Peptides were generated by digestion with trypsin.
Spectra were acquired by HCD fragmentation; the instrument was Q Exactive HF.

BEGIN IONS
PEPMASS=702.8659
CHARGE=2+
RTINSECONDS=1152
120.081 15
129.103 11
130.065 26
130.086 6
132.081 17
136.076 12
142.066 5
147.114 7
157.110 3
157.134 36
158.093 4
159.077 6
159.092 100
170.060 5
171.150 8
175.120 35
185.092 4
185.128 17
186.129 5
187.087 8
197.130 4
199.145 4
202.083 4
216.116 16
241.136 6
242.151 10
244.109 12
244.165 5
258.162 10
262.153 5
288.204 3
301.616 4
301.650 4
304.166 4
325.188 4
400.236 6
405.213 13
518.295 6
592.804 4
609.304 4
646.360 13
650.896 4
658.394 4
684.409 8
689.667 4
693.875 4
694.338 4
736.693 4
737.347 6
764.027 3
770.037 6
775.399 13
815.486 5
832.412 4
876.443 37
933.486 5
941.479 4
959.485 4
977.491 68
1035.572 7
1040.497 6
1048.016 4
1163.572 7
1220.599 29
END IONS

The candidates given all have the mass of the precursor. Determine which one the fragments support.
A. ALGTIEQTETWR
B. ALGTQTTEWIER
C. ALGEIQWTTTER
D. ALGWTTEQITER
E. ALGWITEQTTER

Candidate D.

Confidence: 0.90
Peak annotations: 159.092 immonium W, 977.491 y8, 876.443 y7, 157.134 a2, 175.120 y1, 1220.599 y10, 185.128 b2, 216.116 internal GW-28, 775.399 y6, 405.213 y3, 646.360 y5, 244.109 internal GW, 242.151 b3, 1163.572 y9, 518.295 y4, 304.166 y2, 959.485 y8-18, 694.338 precursor-17(2+), 158.093 y1-17, 157.110 y1-18